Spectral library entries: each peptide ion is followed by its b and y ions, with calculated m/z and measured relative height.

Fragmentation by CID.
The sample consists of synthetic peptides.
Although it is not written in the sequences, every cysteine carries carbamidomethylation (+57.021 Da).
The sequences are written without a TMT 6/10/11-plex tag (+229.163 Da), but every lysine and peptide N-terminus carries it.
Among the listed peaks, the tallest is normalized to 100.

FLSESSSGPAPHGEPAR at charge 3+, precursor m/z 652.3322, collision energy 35
1192.605, 22.0 [b10]
1162.560, 1.0 [y12]
1121.568, 1.0 [b9]
1075.528, 3.0 [y11]
1024.515, 23.0 [b8]
988.496, 11.0 [y10]
967.493, 10.0 [b7]
931.474, 19.0 [y9]
890.939, 33.0 [b16 2+]
880.461, 12.0 [b6]
855.420, 19.0 [b15 2+]
834.422, 9.0 [y8]
806.894, 45.0 [b14 2+]
793.429, 18.0 [b5]
789.879, 9.0 [y16 2+]
763.385, 100.0 [y7]
742.373, 8.0 [b13 2+]
733.337, 12.0 [y15 2+]
713.862, 17.0 [b12 2+]
706.397, 21.0 [b4]
689.821, 5.0 [y14 2+]
666.332, 12.0 [y6]
625.300, 25.0 [y13 2+]
581.784, 4.0 [y12 2+]
577.355, 9.0 [b3]
538.268, 11.0 [y11 2+]
529.273, 38.0 [y5]
494.752, 21.0 [y10 2+]
490.323, 29.0 [b2]
472.251, 4.0 [y4]
466.241, 17.0 [y9 2+]
417.714, 3.0 [y8 2+]
382.196, 25.0 [y7 2+]
377.239, 4.0 [b1]
343.209, 23.0 [y3]
333.670, 11.0 [y6 2+]

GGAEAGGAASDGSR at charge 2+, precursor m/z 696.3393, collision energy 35
1217.560, 6.0 [b13]
1130.528, 3.0 [b12]
1105.487, 4.0 [y13]
1073.506, 100.0 [b11]
1048.465, 2.0 [y12]
977.428, 6.0 [y11]
958.479, 7.0 [b10]
871.447, 14.0 [b9]
848.386, 21.0 [y10]
800.410, 14.0 [b8]
777.349, 10.0 [y9]
729.373, 7.0 [b7]
720.327, 3.0 [y8]
672.351, 12.0 [b6]
663.306, 3.0 [y7]
615.330, 11.0 [b5]
592.269, 2.0 [y6]
544.293, 24.0 [b4]
521.231, 2.0 [y5]
434.199, 1.0 [y4]
415.250, 7.0 [b3]
344.213, 4.0 [b2]
319.172, 62.0 [y3]
287.192, 2.0 [b1]

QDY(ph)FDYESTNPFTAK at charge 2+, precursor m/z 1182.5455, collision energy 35
1988.815, 8.0 [b14]
1891.835, 14.0 [y13]
1816.730, 7.0 [b12]
1669.662, 2.0 [b11]
1648.806, 9.0 [y12]
1572.609, 46.0 [b10]
1501.737, 14.0 [y11]
1458.566, 4.0 [b9]
1386.710, 76.0 [y10]
1357.519, 4.0 [b8]
1270.487, 41.0 [b7]
1223.647, 18.0 [y9]
1141.444, 45.0 [b6]
1094.604, 49.0 [y8]
1007.572, 16.0 [y7]
1003.935, 5.0 [y14 2+]
978.381, 100.0 [b5]
946.421, 7.0 [y13 2+]
906.525, 24.0 [y6]
863.354, 12.0 [b4]
824.906, 1.0 [y12 2+]
792.482, 78.0 [y5]
751.372, 2.0 [y11 2+]
716.285, 7.0 [b3]
695.429, 4.0 [y4]
548.361, 17.0 [y3]
504.290, 1.0 [y7 2+]
473.256, 31.0 [b2]
447.313, 14.0 [y2]
376.276, 28.0 [y1]
358.229, 3.0 [b1]

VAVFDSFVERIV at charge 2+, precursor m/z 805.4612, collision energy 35
1379.752, 4.0 [b10]
1281.684, 19.0 [y11]
1223.651, 4.0 [b9]
1210.647, 13.0 [y10]
1111.578, 17.0 [y9]
1094.608, 6.0 [b8]
995.540, 9.0 [b7]
964.510, 10.0 [y8]
849.483, 71.0 [y7]
848.472, 6.0 [b6]
762.451, 26.0 [y6]
761.440, 100.0 [b5]
746.922, 80.0 [b11 2+]
690.380, 64.0 [b10 2+]
646.413, 12.0 [b4]
641.346, 18.0 [y11 2+]
615.382, 7.0 [y5]
605.827, 17.0 [y10 2+]
556.293, 5.0 [y9 2+]
516.314, 3.0 [y4]
499.344, 9.0 [b3]
482.759, 3.0 [y8 2+]
400.276, 14.0 [b2]
387.271, 7.0 [y3]
329.239, 28.0 [b1]
231.170, 3.0 [y2]

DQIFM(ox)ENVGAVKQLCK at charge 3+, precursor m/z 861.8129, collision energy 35
1449.724, 6.2 [b11]
1361.834, 25.0 [y8]
1350.656, 6.2 [b10]
1279.619, 6.2 [b9]
1233.775, 18.8 [y6]
1222.598, 18.8 [b8]
1134.707, 37.5 [y5]
1123.529, 12.5 [b7]
1120.121, 100.0 [y15 2+]
1104.582, 25.0 [b15 2+]
1056.092, 18.8 [y14 2+]
1024.566, 56.2 [b14 2+]
1009.486, 12.5 [b6]
999.549, 68.8 [y13 2+]
968.024, 93.8 [b13 2+]
926.015, 37.5 [y12 2+]
903.995, 75.0 [b12 2+]
880.444, 25.0 [b5]
787.976, 93.8 [y10 2+]
777.449, 56.2 [y4]
733.408, 62.5 [b4]
730.955, 43.8 [y9 2+]
681.421, 93.8 [y8 2+]
652.910, 18.8 [y7 2+]
649.390, 31.2 [y3]
617.391, 37.5 [y6 2+]
586.340, 75.0 [b3]
567.857, 43.8 [y5 2+]
536.306, 31.2 [y2]
473.256, 56.2 [b2]
376.276, 50.0 [y1]
345.197, 43.8 [b1]

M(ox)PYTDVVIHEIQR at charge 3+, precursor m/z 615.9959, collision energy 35
1164.617, 10.5 [b8]
1051.533, 31.6 [b7]
952.465, 31.6 [b6]
894.516, 15.8 [y7]
853.396, 57.9 [b5]
836.434, 15.8 [b12 2+]
795.447, 63.1 [y6]
772.405, 10.5 [b11 2+]
738.369, 5.3 [b4]
735.391, 15.8 [y12 2+]
715.863, 26.3 [b10 2+]
682.363, 100.0 [y5]
651.342, 15.8 [b9 2+]
637.322, 5.3 [b3]
545.304, 52.6 [y4]
497.296, 63.1 [y8 2+]
447.761, 15.8 [y7 2+]
416.262, 21.1 [y3]
398.227, 36.8 [y6 2+]
377.206, 10.5 [b1]
341.685, 42.1 [y5 2+]
303.178, 5.3 [y2]